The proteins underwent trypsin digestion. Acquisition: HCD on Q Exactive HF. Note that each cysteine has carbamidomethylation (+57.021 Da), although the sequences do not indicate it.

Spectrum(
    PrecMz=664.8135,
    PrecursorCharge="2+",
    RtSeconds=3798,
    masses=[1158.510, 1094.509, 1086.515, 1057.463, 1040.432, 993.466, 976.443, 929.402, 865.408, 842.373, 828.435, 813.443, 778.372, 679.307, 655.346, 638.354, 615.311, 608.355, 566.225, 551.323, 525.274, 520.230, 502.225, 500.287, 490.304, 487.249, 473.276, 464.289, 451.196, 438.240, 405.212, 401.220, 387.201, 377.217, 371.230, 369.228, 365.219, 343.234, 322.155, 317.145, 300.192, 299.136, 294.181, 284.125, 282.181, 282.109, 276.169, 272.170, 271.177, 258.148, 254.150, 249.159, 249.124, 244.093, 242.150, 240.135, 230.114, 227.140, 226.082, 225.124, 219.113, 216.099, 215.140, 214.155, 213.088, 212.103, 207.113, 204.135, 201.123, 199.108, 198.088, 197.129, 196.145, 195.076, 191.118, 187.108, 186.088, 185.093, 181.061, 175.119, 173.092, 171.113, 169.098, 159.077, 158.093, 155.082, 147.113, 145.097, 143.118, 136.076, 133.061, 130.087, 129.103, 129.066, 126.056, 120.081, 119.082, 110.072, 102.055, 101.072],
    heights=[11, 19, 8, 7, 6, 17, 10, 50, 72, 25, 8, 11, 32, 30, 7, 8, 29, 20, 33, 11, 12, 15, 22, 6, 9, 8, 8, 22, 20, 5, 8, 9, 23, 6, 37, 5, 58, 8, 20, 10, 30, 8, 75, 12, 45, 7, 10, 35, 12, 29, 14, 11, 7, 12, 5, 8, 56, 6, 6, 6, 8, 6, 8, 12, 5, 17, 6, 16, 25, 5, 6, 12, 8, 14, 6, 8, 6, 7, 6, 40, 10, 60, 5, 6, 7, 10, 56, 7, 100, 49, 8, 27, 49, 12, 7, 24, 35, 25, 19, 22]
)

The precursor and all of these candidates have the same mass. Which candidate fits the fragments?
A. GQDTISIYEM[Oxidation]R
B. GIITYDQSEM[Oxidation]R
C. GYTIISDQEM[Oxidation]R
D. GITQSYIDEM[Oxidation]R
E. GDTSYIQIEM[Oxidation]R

D, peptide GITQSYIDEM[Oxidation]R.

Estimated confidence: confident, 99%
Peaks accounted for: y1 175.119; y2 322.155; y3 451.196; y4 566.225; y5 679.307; y6 842.373; y7 929.402; y8 1057.463; y9 1158.510; b2 171.113; b5 487.249; y1-NH3 158.093; y3-CH4SO 387.201; y4-CH4SO 502.225; y5-CH4SO 615.311; y6-CH4SO 778.372; y7-CH4SO 865.408; y8-CH4SO 993.466; y8-NH3 1040.432; y8-H2O²⁺ 520.230; y9-CH4SO 1094.509; b3-H2O 254.150; a2 143.118; internal TQS-H2O 299.136; internal TQS 317.145; Imm-Q 101.072; Imm-E 102.055; Imm-Y 136.076